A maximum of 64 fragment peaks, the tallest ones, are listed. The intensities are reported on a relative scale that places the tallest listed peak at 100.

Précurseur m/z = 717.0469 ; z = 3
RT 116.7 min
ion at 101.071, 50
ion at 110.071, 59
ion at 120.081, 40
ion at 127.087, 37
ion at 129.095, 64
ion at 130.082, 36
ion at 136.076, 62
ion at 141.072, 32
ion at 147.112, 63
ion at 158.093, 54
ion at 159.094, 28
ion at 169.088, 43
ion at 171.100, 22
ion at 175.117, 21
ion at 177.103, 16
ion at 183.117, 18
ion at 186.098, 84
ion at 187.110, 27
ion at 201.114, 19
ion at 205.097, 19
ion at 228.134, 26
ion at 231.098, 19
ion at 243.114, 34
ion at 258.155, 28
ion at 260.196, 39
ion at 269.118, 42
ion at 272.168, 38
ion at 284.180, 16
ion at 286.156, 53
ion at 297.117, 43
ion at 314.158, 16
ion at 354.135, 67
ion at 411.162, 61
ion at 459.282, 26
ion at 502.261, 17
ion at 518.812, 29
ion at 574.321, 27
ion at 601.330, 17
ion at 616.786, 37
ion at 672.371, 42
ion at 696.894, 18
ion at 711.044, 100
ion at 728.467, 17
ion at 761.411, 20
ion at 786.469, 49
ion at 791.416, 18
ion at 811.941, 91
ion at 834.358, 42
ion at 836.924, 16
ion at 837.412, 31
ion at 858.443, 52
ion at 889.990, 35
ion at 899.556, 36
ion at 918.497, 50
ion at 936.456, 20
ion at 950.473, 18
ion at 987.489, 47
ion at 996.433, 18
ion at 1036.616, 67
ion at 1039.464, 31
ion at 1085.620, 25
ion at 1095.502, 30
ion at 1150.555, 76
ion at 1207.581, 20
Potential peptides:
1. QGGAGGVTEEQVHLIVDQALK, very high
Cleavages seen: 11 of 20 | Protein: Sad1 and UNC84 domain containing 2 (SUN2, A0A8V0YMK5) | Taxon: Gallus gallus | Order not shown by the fragments: Q1-A4, G6-V7, E10-V12, I15-V16, D17-A19
What each peak is:
ion at 101.071, 50 <a1+>
ion at 110.071, 59 <Imm-H>
ion at 120.081, 40 <none>
ion at 127.087, 37 <none>
ion at 129.095, 64 <none>
ion at 130.082, 36 <none>
ion at 136.076, 62 <none>
ion at 141.072, 32 <none>
ion at 147.112, 63 <y1+>
ion at 158.093, 54 <a2+>
ion at 159.094, 28 <none>
ion at 169.088, 43 <none>
ion at 171.100, 22 <none>
ion at 175.117, 21 <none>
ion at 177.103, 16 <none>
ion at 183.117, 18 <none>
ion at 186.098, 84 <none>
ion at 187.110, 27 <none>
ion at 201.114, 19 <none>
ion at 205.097, 19 <none>
ion at 228.134, 26 <internal QV>
ion at 231.098, 19 <internal TE>
ion at 243.114, 34 <none>
ion at 258.155, 28 <none>
ion at 260.196, 39 <y2+>
ion at 269.118, 42 <none>
ion at 272.168, 38 <none>
ion at 284.180, 16 <none>
ion at 286.156, 53 <none>
ion at 297.117, 43 <b4-NH3+>
ion at 314.158, 16 <none>
ion at 354.135, 67 <none>
ion at 411.162, 61 <b6-NH3+>
ion at 459.282, 26 <none>
ion at 502.261, 17 <none>
ion at 518.812, 29 <y9++>
ion at 574.321, 27 <y5+>
ion at 601.330, 17 <none>
ion at 616.786, 37 <b13-H2O++>
ion at 672.371, 42 <none>
ion at 696.894, 18 <y12++>
ion at 711.044, 100 <precursor-H2O+++>
ion at 728.467, 17 <none>
ion at 761.411, 20 <y13++>
ion at 786.469, 49 <y7+>
ion at 791.416, 18 <none>
ion at 811.941, 91 <y14++>
ion at 834.358, 42 <none>
ion at 836.924, 16 <b17-H2O++>
ion at 837.412, 31 <b17-NH3++>
ion at 858.443, 52 <none>
ion at 889.990, 35 <y16++>
ion at 899.556, 36 <y8+>
ion at 918.497, 50 <y17++>
ion at 936.456, 20 <b19-H2O++>
ion at 950.473, 18 <none>
ion at 987.489, 47 <none>
ion at 996.433, 18 <b11-H2O+>
ion at 1036.616, 67 <y9+>
ion at 1039.464, 31 <none>
ion at 1085.620, 25 <none>
ion at 1095.502, 30 <b12-H2O+>
ion at 1150.555, 76 <none>
ion at 1207.581, 20 <none>

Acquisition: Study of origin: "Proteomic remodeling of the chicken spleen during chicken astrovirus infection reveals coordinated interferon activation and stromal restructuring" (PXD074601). This one is from Gallus gallus. The study asks how chicken astrovirus infection, linked to white chick syndrome, changes the spleen proteome. Twenty-one-day-old specific-pathogen-free White Leghorn chickens were orally infected with the virus or given PBS, and spleens taken 4 days later were compared by label-free quantitative proteomics and integrated with earlier RNA-seq data. Sample details: strain: specific-pathogen-free White Leghorn; material: spleen; time: 4 days post-infection. Peptides were produced with trypsin as the protease. The mass spectrometer was Q Exactive.